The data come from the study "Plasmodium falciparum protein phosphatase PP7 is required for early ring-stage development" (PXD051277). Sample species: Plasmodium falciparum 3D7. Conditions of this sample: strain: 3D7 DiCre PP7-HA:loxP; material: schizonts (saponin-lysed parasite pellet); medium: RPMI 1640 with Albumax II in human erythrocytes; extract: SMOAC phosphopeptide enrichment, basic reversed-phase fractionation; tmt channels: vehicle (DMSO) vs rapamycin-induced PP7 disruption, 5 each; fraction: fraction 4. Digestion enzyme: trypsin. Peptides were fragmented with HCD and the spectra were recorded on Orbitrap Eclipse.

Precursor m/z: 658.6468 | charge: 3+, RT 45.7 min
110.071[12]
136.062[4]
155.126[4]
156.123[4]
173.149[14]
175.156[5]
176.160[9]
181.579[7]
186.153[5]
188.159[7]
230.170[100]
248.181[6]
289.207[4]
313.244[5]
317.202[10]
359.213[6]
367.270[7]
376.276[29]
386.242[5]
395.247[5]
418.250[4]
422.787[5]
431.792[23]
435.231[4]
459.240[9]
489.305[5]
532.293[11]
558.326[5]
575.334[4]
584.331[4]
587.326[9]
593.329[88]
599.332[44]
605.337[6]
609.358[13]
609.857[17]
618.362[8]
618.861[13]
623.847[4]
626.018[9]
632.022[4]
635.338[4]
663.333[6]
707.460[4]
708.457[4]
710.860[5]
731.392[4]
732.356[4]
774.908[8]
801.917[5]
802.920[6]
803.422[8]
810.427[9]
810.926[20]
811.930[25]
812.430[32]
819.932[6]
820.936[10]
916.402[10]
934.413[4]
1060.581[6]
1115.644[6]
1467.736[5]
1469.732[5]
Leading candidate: (tmt)-STNMS(ph)S(ph)DEK(tmt)K(tmt) [fairly high, 90%]
Theoretical neutral mass: 1972.9187 Da; Share of listed intensity explained: 29%; Bond coverage: 8 of 9; Source protein: Tyrosine kinase-like protein, putative (PF3D7_0211700, O96197); Position in protein: 368-377; Neutral mass: 1972.919 Da; Stretches of unproven order: none
Marked peaks:
110.071[12] ?
136.062[4] ?
155.126[4] ?
156.123[4] ?
173.149[14] ?
175.156[5] ?
176.160[9] ?
181.579[7] ?
186.153[5] ?
188.159[7] ?
230.170[100] intact tag
248.181[6] ?
289.207[4] a1
313.244[5] ?
317.202[10] b1
359.213[6] ?
367.270[7] y2(2+)
376.276[29] y1
386.242[5] ?
395.247[5] ?
418.250[4] b2
422.787[5] y3-H2O(2+)
431.792[23] y3(2+)
435.231[4] ?
459.240[9] ?
489.305[5] y4(2+)
532.293[11] b3
558.326[5] ?
575.334[4] ?
584.331[4] ?
587.326[9] ?
593.329[88] ?
599.332[44] ?
605.337[6] ?
609.358[13] ?
609.857[17] ?
618.362[8] ?
618.861[13] ?
623.847[4] ?
626.018[9] ?
632.022[4] ?
635.338[4] a4
663.333[6] b4
707.460[4] ?
708.457[4] ?
710.860[5] ?
731.392[4] ?
732.356[4] b5-H3PO4
774.908[8] ?
801.917[5] ?
802.920[6] ?
803.422[8] ?
810.427[9] ?
810.926[20] ?
811.930[25] ?
812.430[32] ?
819.932[6] ?
820.936[10] ?
916.402[10] ?
934.413[4] ?
1060.581[6] ?
1115.644[6] ?
1467.736[5] ?
1469.732[5] ?